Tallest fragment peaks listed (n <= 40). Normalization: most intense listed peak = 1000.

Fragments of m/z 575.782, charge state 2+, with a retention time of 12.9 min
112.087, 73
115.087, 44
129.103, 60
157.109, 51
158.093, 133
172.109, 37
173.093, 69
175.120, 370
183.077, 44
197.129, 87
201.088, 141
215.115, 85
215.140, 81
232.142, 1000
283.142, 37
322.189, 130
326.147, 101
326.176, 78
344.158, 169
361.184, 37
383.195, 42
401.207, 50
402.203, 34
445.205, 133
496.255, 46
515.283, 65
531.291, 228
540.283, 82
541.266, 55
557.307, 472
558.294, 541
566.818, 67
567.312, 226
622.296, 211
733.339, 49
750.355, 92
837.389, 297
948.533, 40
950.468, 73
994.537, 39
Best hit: EALSQGQDFR, 0.99
Elemental formula: C48H75N15O18
Theoretical neutral mass: 1149.5415 Da
Backbone bonds with an ion: 6 of 9
From protein: UDP-N-acetylenolpyruvoylglucosamine reductase (murB, A0A8S0XCW5)
Organism: Acididesulfobacillus acetoxydans
Observed mass: 1149.549 Da
Assigned peaks: {"y1": 175.12, "y7": 837.39, "y5": 622.30, "b2": 201.09, "y1-NH3": 158.09, "y2": 322.19, "y6": 750.36, "immonium R-NH3": 112.09, "y8": 950.47, "a2": 173.09, "y1-H2O": 157.11, "b4": 401.21, "b2-H2O": 183.08, "b4-H2O": 383.20}

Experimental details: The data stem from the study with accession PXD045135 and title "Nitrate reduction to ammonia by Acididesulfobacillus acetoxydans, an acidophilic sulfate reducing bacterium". The sample under study is from Acididesulfobacillus acetoxydans. Experimental condition: strain: DSM 29876; material: cells; medium: anoxic basal medium with glycerol and yeast extract; time: mid-exponential phase; treatment: sulfate as electron acceptor (20 mM sulfate). The proteins underwent trypsin digestion. The instrument was Orbitrap Exploris 480, and the fragmentation method was HCD.